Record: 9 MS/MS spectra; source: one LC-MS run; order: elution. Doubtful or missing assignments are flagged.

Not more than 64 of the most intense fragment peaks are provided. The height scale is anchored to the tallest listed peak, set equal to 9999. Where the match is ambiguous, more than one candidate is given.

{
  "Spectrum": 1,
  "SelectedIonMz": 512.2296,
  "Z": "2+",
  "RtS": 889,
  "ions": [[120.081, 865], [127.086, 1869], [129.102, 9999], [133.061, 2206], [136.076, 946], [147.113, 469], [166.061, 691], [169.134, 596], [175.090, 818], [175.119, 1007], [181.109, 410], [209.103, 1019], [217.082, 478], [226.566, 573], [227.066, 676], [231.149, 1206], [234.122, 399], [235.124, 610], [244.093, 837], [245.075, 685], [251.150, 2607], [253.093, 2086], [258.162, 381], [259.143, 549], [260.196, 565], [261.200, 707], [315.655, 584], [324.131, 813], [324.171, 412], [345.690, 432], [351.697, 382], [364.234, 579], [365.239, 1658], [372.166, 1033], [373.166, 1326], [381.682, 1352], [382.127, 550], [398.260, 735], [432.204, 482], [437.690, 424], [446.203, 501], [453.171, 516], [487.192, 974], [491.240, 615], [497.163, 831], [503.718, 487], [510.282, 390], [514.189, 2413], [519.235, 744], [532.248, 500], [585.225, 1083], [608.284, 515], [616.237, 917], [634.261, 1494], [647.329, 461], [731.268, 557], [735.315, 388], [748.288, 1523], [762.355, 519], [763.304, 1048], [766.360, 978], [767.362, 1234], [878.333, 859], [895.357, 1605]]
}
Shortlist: {"KFYAHDEN": "very strong, 99%"}
Mods: none | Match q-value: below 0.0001
Matched peaks:
mz,ion
120.08,imm F
133.06,y1
136.08,imm Y
244.09,y2-18
245.08,y2-17
258.16,b2-18
259.14,b2-17
315.66,b5-17(2+)
324.13,internal AHD
324.17,b5(2+)
372.17,internal YAH
373.17,b6-17(2+)
381.68,b6(2+)
437.69,b7-17(2+)
446.20,b7(2+)
453.17,internal AHDE
487.19,internal YAHD
497.16,y4-17
503.72,precursor-17(2+)
514.19,y4
519.24,internal FYAH
585.23,y5
647.33,b5
731.27,y6-17
748.29,y6
762.36,b6
878.33,y7-17
895.36,y7

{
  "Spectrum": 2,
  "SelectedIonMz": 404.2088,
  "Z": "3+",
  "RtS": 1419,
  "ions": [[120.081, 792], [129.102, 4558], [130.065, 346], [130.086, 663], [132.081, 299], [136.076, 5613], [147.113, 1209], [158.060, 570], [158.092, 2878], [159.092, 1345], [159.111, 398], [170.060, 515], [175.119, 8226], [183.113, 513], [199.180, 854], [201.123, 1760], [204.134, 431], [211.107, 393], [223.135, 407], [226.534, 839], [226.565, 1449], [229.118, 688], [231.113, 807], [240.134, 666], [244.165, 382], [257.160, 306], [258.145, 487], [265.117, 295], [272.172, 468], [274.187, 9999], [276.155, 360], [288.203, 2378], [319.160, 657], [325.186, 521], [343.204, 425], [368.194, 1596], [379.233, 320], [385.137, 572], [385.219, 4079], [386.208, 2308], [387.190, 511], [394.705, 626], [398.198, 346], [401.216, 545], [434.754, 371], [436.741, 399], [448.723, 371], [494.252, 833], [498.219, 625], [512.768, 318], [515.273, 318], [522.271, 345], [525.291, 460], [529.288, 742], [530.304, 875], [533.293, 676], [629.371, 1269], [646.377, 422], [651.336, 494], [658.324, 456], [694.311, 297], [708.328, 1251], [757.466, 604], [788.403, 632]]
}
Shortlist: {"WKTHEWAPR": "very strong, 99%"}
Mods: none | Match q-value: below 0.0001
Matched peaks:
mz,ion
158.09,b2(2+)
159.09,imm W
175.12,y1
272.17,y2
343.20,y3
398.20,y6(2+)
448.72,y7(2+)
512.77,y8(2+)
529.29,y4
658.32,y5

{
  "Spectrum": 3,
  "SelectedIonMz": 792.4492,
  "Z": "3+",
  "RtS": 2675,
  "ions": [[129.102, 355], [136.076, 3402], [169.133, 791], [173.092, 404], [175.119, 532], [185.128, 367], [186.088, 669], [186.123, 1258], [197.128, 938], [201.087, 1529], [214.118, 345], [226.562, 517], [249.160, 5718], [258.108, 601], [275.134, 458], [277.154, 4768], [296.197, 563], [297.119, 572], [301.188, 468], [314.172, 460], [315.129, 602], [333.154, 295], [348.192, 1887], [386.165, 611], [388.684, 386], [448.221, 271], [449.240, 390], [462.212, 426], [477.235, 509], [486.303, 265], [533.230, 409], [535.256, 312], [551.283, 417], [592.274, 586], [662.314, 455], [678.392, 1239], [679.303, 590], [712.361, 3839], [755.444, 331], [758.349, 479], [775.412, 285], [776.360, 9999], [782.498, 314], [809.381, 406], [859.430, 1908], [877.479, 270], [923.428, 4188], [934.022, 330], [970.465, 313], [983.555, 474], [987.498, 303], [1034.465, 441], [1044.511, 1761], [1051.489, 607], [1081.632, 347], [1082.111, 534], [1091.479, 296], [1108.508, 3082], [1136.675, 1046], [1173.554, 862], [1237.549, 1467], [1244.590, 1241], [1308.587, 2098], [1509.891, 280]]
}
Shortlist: {"NVPVVIDEPYIPEKPAKPNKK": "moderate, 80%"}
Matched peaks:
mz,ion
129.10,y1-18
136.08,imm Y
186.12,a2
214.12,b2
486.30,y4
755.44,y13(2+)
782.50,y7
877.48,y15(2+)
934.02,y16(2+)
983.56,y17(2+)
1136.68,y10
1509.89,y13

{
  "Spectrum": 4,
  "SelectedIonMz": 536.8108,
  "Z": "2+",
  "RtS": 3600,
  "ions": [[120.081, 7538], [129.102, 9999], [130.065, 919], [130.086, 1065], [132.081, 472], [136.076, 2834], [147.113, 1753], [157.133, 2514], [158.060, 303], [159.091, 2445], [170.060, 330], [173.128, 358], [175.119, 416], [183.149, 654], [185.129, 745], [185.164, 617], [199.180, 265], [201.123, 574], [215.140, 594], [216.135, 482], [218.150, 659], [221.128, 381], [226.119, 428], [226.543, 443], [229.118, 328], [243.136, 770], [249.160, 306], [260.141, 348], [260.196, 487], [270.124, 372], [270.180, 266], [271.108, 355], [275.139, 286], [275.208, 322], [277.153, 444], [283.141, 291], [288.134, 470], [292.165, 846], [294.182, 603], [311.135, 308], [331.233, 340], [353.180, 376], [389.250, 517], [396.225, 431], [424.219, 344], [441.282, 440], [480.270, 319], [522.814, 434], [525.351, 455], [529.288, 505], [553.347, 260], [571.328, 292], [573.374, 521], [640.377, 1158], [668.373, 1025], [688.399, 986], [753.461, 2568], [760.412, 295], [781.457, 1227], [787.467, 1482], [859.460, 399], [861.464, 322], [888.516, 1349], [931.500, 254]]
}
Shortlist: not identified

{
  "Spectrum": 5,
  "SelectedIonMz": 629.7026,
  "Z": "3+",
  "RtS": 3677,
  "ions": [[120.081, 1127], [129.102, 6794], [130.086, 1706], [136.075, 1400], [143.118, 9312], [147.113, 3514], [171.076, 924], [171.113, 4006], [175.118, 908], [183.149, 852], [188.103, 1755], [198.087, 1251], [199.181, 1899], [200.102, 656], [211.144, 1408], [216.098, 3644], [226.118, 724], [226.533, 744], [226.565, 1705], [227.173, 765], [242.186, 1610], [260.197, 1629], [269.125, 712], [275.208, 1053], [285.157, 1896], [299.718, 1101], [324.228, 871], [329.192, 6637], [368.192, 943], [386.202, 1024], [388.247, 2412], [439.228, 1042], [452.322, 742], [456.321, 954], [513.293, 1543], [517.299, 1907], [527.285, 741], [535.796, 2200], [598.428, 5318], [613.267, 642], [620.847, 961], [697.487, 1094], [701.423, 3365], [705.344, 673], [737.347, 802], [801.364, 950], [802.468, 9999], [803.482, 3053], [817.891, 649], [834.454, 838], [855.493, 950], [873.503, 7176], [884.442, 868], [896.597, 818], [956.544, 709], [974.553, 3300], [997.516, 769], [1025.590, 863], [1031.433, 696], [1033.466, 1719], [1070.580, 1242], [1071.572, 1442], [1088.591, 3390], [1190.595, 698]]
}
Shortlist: {"KITIW[+31.9898]TSEAQVPILKK": "very weak, 35%"}
Matched peaks:
mz,ion
129.10,y1-18
130.09,y1-17
147.11,y1
242.19,b2
275.21,y2
299.72,y5(2+)
456.32,b4
598.43,y5
697.49,y6
896.60,y8
1190.60,b10

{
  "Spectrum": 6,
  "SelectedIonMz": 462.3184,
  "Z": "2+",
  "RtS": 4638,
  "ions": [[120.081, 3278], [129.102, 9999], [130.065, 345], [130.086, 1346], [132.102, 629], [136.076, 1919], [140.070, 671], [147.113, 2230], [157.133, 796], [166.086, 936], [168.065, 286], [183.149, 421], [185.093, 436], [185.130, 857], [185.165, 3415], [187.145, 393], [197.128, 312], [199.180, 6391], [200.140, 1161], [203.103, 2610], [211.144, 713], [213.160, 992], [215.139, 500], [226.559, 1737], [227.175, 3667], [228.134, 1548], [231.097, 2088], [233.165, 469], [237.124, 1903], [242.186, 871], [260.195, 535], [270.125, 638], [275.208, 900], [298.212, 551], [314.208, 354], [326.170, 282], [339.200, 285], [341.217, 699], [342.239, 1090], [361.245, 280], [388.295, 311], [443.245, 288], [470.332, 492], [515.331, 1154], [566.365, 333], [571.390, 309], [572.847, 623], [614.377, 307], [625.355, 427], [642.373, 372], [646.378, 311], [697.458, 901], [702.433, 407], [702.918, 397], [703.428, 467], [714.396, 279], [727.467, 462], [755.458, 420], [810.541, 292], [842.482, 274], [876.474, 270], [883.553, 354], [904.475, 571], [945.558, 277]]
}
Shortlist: {"LLNIKPIL": "strong, 85%"}
Mods: none | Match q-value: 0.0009
Matched peaks:
mz,ion
132.10,y1
199.18,a2
227.18,b2
341.22,b3
342.24,y3
470.33,y4
697.46,y6
810.54,y7

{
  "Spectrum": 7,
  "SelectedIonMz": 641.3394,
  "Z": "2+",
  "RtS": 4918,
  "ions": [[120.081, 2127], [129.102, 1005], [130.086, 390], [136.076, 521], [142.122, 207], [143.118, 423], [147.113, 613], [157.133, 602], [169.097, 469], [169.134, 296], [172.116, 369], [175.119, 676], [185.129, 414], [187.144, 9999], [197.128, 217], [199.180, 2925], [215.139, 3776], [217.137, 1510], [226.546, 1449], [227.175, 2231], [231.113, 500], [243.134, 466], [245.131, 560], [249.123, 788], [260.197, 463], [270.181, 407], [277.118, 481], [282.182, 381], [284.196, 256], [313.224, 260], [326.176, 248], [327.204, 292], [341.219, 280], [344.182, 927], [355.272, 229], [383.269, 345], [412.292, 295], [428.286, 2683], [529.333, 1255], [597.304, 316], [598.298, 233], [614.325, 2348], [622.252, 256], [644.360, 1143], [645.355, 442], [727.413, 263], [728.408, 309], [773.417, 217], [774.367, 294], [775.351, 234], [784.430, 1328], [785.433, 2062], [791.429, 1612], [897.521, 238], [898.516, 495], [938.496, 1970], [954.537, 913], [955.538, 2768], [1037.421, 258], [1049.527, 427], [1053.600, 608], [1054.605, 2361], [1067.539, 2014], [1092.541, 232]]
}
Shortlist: {"TLEFFDTPALK": "very strong, 99%"}
Mods: none | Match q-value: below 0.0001
Matched peaks:
mz,ion
120.08,imm F
129.10,y1-18
130.09,y1-17
147.11,y1
157.13,internal AL-28
169.10,internal PA
185.13,internal AL
187.14,a2
197.13,b2-18
215.14,b2
243.13,internal LE
249.12,internal EF-28
260.20,y2
277.12,internal EF
282.18,internal PAL
313.22,y3-18
344.18,b3
428.29,y4
529.33,y5
644.36,y6
773.42,y7-18
791.43,y7
938.50,y8
1049.53,y9-18
1067.54,y9

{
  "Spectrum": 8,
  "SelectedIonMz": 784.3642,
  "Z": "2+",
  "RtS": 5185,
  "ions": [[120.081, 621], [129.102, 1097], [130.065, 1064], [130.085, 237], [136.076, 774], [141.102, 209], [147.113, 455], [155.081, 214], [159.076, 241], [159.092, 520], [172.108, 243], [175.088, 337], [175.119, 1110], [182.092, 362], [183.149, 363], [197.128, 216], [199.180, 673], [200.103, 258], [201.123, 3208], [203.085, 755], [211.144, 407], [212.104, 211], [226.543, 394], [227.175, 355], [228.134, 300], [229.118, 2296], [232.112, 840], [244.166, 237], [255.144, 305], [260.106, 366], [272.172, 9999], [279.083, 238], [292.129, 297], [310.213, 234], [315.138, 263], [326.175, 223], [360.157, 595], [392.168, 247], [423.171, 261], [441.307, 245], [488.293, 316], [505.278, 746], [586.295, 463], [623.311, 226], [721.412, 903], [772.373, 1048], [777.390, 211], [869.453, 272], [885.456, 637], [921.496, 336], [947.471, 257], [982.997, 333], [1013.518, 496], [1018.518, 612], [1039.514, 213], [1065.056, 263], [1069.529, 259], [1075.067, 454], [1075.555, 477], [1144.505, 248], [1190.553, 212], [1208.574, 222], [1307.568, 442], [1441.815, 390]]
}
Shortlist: no reliable match

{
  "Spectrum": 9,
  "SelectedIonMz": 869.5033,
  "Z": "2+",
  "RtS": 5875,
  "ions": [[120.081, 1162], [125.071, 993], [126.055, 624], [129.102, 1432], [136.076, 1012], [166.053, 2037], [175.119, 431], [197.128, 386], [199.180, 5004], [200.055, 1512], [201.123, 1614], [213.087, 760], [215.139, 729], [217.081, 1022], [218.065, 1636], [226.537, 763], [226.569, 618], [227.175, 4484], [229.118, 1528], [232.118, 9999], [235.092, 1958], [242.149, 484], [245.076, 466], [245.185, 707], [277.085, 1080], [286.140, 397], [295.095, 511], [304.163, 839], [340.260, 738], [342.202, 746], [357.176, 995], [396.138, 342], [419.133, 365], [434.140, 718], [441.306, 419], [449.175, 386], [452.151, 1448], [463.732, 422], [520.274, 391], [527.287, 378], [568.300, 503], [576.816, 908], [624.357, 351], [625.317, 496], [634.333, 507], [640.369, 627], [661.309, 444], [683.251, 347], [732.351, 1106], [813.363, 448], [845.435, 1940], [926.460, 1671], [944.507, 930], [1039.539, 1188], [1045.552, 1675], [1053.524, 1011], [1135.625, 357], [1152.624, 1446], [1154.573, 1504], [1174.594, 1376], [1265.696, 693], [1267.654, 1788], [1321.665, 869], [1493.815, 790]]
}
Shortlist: {"LILTGKNEGPELIDIL": "moderate, 80%"}
Matched peaks:
mz,ion
199.18,a2
227.18,b2
245.19,y2
340.26,b3
342.20,y3-18
441.31,b4
568.30,b11-17(2+)
576.82,b11(2+)
624.36,b12-18(2+)
1152.62,b11
1265.70,b12
1493.82,b14

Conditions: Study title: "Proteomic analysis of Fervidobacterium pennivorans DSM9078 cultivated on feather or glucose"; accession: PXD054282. Species: Fervidobacterium pennivorans DSM 9078. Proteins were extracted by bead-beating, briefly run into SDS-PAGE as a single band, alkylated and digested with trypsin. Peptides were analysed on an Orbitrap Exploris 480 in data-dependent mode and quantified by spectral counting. Digestion enzyme: trypsin. Instrument for these spectra: Orbitrap Exploris 480.